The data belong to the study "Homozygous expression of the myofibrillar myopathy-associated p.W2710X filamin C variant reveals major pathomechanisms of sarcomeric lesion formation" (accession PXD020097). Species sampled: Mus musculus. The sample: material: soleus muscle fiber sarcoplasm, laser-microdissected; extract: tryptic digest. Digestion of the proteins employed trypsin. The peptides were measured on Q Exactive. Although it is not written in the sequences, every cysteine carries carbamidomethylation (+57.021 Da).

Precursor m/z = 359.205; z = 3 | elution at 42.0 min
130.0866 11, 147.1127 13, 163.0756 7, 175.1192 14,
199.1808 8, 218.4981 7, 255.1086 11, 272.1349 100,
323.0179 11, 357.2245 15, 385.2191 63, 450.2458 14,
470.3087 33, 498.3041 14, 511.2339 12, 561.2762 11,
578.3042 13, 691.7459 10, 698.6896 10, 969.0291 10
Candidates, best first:
  RDLLQQFR, probability 99%
Molecular formula: C47H78N16O13
Calculated monoisotopic mass: 1074.5934 Da
Matched intensity: 74%
Bonds covered: 5 of 7
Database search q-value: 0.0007
Protein: Plectin (Plec, Q9QXS1)
Neutral mass: 1074.593 Da
Assignments: 175.1192 y1 | 255.1086 b2-NH3 | 272.1349 b2 | 357.2245 a3 | 385.2191 b3 | 450.2458 y3 | 470.3087 a4 | 498.3041 b4 | 561.2762 y4-NH3 | 578.3042 y4